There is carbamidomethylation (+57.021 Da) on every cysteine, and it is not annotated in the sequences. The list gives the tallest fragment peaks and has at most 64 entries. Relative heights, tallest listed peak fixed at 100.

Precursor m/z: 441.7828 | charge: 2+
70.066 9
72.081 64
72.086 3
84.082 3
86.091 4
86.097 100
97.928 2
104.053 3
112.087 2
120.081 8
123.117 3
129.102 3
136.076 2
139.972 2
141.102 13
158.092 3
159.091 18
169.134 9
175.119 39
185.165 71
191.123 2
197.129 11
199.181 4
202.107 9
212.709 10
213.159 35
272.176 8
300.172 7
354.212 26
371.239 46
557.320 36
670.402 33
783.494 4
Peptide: VLLWPVR, almost certain, 98%
Mods: none | Monoisotopic mass: 881.5487 Da | Precursor error: +2.6 ppm | Explained intensity: 88% | Bonds covered: 5 of 6 | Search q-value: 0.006 | Protein: Exodeoxyribonuclease 7 large subunit (xseA, A0A1I7NLL0) | Protein positions: 178-184 | Observed mass: 881.551 Da | Order not fixed by the main ion series: P5-V6
Annotation: imm. L/I 86.097, a2 185.165, imm. V 72.081, y3 371.239, y1 175.119, y4 557.320, b2 213.159, y5 670.402, y3-NH3 354.212, imm. W 159.091, internal PV 197.129, imm. P 70.066, internal PV-CO 169.134, internal LW-CO 272.176, internal LW 300.172, y6 783.494, y1-NH3 158.092, imm. R-NH3 112.087

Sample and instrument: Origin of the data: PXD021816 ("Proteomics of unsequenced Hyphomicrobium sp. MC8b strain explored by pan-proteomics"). The sample analysed here came from Hyphomicrobium sp. MC8b. Sample conditions: strain: MC8b; material: cells; medium: mineral minimal medium; time: exponential phase; genome: PRJEB40967. Proteolysis: trypsin. The spectra were recorded on Q Exactive HF.